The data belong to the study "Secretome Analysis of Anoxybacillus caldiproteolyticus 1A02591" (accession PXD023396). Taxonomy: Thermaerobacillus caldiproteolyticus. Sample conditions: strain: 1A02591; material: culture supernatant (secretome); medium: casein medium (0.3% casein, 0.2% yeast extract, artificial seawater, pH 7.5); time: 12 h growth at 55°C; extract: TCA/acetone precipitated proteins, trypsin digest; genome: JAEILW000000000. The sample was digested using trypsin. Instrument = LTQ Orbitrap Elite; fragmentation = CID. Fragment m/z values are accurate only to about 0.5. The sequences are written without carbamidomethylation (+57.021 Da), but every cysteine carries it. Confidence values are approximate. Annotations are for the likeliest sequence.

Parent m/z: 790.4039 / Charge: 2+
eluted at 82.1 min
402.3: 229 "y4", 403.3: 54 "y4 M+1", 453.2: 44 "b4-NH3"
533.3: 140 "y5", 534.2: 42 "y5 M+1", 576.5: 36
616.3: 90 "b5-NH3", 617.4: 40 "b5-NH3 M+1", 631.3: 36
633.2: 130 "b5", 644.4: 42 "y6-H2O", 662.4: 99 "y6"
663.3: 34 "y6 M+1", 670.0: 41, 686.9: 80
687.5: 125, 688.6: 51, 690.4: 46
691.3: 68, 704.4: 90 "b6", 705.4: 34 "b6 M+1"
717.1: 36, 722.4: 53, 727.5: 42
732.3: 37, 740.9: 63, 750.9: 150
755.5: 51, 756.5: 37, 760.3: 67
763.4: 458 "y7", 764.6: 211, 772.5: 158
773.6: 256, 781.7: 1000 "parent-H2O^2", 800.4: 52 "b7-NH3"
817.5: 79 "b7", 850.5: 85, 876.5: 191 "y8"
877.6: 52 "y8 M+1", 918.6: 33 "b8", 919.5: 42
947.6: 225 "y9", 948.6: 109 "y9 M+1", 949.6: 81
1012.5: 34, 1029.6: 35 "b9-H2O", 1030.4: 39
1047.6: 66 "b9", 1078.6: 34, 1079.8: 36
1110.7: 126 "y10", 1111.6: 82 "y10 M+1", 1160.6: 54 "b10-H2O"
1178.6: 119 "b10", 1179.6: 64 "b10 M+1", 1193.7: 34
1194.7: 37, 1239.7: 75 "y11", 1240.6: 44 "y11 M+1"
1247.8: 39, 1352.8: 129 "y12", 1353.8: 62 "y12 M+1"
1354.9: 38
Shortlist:
1. QVLEYAITEMPASK (very strong)
PTMs: none
Error: -2.0 ppm
Matched intensity: 66%
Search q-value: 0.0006
Protein: Spore germination protein (HNR31_003768, A0A7V9ZAC4)
Position in protein: 302-315
Taxon: Thermaerobacillus caldiproteolyticus